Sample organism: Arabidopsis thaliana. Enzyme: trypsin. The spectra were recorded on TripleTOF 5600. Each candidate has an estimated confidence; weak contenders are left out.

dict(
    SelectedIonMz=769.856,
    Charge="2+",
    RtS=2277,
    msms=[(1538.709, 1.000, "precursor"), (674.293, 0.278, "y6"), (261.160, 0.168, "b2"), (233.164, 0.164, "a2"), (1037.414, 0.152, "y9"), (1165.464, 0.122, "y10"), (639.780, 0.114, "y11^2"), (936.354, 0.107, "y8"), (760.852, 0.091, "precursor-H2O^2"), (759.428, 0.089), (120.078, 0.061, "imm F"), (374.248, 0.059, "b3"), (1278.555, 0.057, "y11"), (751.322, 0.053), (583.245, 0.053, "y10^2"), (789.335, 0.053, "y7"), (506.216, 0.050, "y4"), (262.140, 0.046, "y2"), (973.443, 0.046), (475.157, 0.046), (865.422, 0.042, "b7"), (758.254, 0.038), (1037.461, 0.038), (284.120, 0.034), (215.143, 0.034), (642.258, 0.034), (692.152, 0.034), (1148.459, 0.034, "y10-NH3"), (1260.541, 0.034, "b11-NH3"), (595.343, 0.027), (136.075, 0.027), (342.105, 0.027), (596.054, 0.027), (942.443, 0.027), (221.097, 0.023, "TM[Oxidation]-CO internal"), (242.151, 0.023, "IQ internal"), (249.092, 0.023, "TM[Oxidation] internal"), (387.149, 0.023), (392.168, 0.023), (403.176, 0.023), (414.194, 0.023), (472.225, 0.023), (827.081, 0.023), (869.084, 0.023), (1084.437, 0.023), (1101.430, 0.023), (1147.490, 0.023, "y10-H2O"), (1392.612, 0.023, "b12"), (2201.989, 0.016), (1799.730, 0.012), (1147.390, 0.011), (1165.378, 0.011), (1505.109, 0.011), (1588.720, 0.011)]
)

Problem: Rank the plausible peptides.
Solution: LFIQTM[Oxidation]DPADEDK
Confidence: 99%

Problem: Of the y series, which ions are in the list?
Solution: y2, y4, y6, y7, y8, y9, y10 and y11.

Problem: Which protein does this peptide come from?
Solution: Catalase-3 (CAT3, Q42547), residues 269 to 281 (not unique: other genes encoding it, 3).